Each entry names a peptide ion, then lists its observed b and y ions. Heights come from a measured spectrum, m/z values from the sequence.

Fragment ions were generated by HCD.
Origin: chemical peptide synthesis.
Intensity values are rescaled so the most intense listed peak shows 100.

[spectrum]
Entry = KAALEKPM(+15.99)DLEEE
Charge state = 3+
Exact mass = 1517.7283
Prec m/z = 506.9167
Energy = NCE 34
m/z	интенсивность (%)	отнесение
148.060	100	y1
200.139	7	b2
271.176	6	b3
277.103	3	y2
321.203	1	b6^2
369.729	1	b7^2
384.261	10	b4
443.247	5	b8^2
500.760	23	b9^2
513.303	13	b5
557.302	12	b10^2
621.824	13	b11^2
641.398	5	b6
686.345	5	b12^2
1000.513	2	b9
1113.597	1	b10
1242.640	1	b11

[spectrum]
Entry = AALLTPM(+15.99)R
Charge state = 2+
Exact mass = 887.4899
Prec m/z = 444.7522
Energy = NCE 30
m/z	интенсивность (%)	отнесение
143.081	29	b2
175.119	10	y1
256.166	51	b3
260.631	4	y4^2
317.173	1	y5^2
369.250	3	b4
373.715	2	y6^2
419.207	50	y3
470.297	2	b5
520.255	100	y4
633.339	80	y5
746.423	21	y6
817.460	2	y7

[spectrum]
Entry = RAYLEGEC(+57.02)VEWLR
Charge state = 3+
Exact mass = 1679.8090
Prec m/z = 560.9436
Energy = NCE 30
m/z	интенсивность (%)	отнесение
175.119	23	y1
228.146	1	b2
288.203	12	y2
302.166	1	y4^2
317.171	4	b5^2
345.682	2	b6^2
351.700	2	y5^2
391.209	16	b3
410.203	5	b7^2
431.716	8	y6^2
474.282	45	y3
490.219	1	b8^2
504.293	37	b4
603.325	100	y4
633.336	52	b5
690.357	39	b6
702.393	55	y5
819.400	51	b7
862.424	45	y6
979.430	21	b8
991.467	3	y7
1048.488	8	y8
1078.499	5	b9
1177.531	1	y9
1207.541	4	b10

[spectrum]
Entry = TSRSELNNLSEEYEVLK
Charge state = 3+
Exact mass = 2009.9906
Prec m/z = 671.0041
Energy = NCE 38
m/z	интенсивность (%)	отнесение
147.113	23	y1
189.087	12	b2
260.197	23	y2
345.188	3	b3
359.265	20	y3
394.698	3	b7^2
432.220	4	b4
451.720	9	b8^2
488.308	12	y4
508.262	2	b9^2
561.263	47	b5
651.371	16	y5
674.347	28	b6
780.414	15	y6
788.390	55	b7
902.433	100	b8
909.456	21	y7
996.488	50	y8
1015.517	3	b9

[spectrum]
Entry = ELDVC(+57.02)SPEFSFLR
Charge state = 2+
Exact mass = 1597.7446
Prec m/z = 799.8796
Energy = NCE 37
m/z	интенсивность (%)	отнесение
175.119	28	y1
243.134	10	b2
288.203	8	y2
358.161	33	b3
435.271	8	y3
448.237	6	y7^2
457.229	3	b4
522.303	16	y4
669.372	38	y5
798.414	9	y6
895.467	96	y7
982.499	75	y8
1142.530	100	y9
1241.598	21	y10
1356.625	22	y11

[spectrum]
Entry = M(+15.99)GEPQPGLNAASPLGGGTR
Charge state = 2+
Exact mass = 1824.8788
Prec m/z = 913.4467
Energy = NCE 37
m/z	интенсивность (%)	отнесение
175.119	7	y1
205.064	39	b2
334.107	40	b3
634.341	11	y14^2
657.368	16	y7
744.400	21	y8
815.437	16	y9
886.474	16	y10
1000.517	16	y11
1170.623	15	y13
1267.675	100	y14
1395.734	6	y15
1492.787	22	y16

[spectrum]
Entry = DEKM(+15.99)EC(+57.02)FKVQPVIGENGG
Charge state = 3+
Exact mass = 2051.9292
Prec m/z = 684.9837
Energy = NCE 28
m/z	интенсивность (%)	отнесение
133.061	32	y2
245.077	11	b2
247.104	23	y3
373.172	5	b3
433.168	11	y5
546.252	9	y6
656.289	37	b10^2
704.815	9	b11^2
742.373	14	y8
754.350	51	b12^2
810.892	39	b13^2
839.402	12	b14^2
903.924	100	b15^2
904.937	14	y16^2
956.349	9	b7
960.945	11	b16^2
1311.571	7	b10

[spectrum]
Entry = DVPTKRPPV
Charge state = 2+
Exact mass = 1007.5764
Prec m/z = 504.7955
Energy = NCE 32
m/z	интенсивность (%)	отнесение
215.103	4	b2
215.139	1	y2
298.698	1	y5^2
312.155	1	b3
312.192	3	y3
349.221	2	y6^2
397.748	100	y7^2
447.282	5	y8^2
468.293	3	y4
596.388	10	y5
697.436	15	y6
794.488	32	y7

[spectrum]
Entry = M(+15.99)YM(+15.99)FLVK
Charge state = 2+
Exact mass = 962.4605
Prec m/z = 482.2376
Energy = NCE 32
m/z	интенсивность (%)	отнесение
147.113	100	y1
246.181	47	y2
311.106	17	b2
359.265	15	y3
408.720	11	y6^2
458.141	11	b3
506.334	34	y4
605.210	17	b4
653.369	37	y5
718.294	8	b5
816.432	20	y6

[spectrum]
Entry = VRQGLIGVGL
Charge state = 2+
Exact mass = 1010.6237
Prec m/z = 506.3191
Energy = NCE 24
m/z	интенсивность (%)	отнесение
132.102	13	y1
189.123	93	y2
256.177	5	b2
288.192	9	y3
334.216	1	b6^2
345.213	17	y4
362.727	14	b7^2
384.235	4	b3
412.261	28	b8^2
440.772	21	b9^2
458.297	9	y5
554.341	17	b5
571.381	1	y6
628.403	1	y7
667.425	49	b6
724.446	56	b7
756.461	4	y8
823.515	100	b8
880.536	24	b9
912.562	1	y9

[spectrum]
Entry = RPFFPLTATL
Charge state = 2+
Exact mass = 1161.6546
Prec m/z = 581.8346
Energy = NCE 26
m/z	интенсивность (%)	отнесение
132.102	11	y1
233.150	62	y2
254.161	3	b2
304.187	6	y3
323.179	10	b5^2
379.721	3	b6^2
401.230	3	b3
405.234	4	y4
430.245	22	b7^2
465.763	19	b8^2
516.287	41	b9^2
548.298	24	b4
615.371	8	y6
645.351	1	b5
758.435	40	b6
859.482	42	b7
930.520	100	b8
1031.567	23	b9

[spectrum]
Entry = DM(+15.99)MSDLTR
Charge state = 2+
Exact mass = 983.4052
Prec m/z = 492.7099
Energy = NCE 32
m/z	интенсивность (%)	отнесение
175.119	18	y1
263.070	45	b2
276.167	7	y2
389.251	26	y3
394.110	3	b3
435.196	2	y7^2
504.278	19	y4
591.310	74	y5
722.350	100	y6

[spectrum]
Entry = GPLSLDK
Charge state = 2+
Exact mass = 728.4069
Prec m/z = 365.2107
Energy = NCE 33
m/z	интенсивность (%)	отнесение
147.113	40	y1
155.081	89	b2
262.140	77	y2
268.166	6	b3
336.700	44	y6^2
355.198	3	b4
375.224	27	y3
462.256	100	y4
468.282	1	b5
575.340	91	y5
583.309	1	b6
672.393	2	y6

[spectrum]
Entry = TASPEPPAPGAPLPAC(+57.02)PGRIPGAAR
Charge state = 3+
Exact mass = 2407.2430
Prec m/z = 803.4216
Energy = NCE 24
m/z	интенсивность (%)	отнесение
173.092	8	b2
175.119	2	y1
260.124	12	b3
357.177	3	b4
471.267	2	y5
486.219	22	b5
583.272	3	b6
611.827	4	y12^2
680.325	3	b7
716.896	13	y14^2
751.362	17	b8
829.451	78	y17^2
864.970	6	y18^2
912.957	2	b19^2
913.496	39	y19^2
962.023	100	y20^2
976.473	2	b11
1026.544	6	y21^2
1075.070	15	y22^2
1118.586	3	y23^2